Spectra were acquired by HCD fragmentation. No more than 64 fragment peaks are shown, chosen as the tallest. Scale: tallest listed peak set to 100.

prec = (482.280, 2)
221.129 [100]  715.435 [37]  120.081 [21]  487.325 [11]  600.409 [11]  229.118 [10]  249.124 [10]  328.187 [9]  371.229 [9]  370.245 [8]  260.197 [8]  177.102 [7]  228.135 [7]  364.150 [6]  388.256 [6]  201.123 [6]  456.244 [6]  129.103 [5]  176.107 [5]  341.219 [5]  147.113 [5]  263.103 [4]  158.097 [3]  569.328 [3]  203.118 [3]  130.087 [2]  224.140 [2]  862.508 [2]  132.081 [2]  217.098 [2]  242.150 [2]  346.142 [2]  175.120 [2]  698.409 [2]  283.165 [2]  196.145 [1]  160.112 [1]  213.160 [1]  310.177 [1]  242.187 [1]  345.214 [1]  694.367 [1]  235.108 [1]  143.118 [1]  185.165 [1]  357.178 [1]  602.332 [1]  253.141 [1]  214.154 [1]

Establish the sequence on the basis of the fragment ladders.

The 2+ precursor at m/z 482.280 corresponds to a neutral mass of 962.545 Da.

The y series goes from the C-terminus, and its starting value is water plus a proton (19.018):
y1 147.113: +128.095 = K
y2 260.197: +113.084 = L/I
y3 388.256: +128.059 = Q
y4 487.325: +99.069 = V
y5 600.409: +113.084 = L/I
y6 715.435: +115.026 = D
y7 862.508: +147.073 = F
Gap between the last y ion and the whole peptide (MH+): 101.04 = T

Here is the b series, read from the N-terminus and starting from a proton (1.007):
b2 249.124: +248.117 = tentatively F + T, order unknown
b3 364.150: +115.026 = D

Record: peptide TFDLVQLK, matched; mass 962.544 Da, calculated. The mass differences alone cannot distinguish L from I.

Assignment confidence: 99%
Marked peaks: 120.081 (imm. F), 129.103 (y1-H2O), 130.087 (y1-NH3), 147.113 (y1), 185.165 (LV-CO internal), 201.123 (DL-CO internal), 213.160 (LV internal), 214.154 (QL-CO internal), 221.129 (a2), 228.135 (VQ internal), 229.118 (DL internal), 235.108 (FD-CO internal), 242.150 (QL internal), 242.187 (y2-H2O), 249.124 (b2), 260.197 (y2), 263.103 (FD internal), 328.187 (DLV internal), 341.219 (LVQ internal), 346.142 (b3-H2O), 364.150 (b3), 370.245 (y3-H2O), 371.229 (y3-NH3), 388.256 (y3), 456.244 (DLVQ internal), 487.325 (y4), 600.409 (y5), 698.409 (y6-NH3), 715.435 (y6), 862.508 (y7)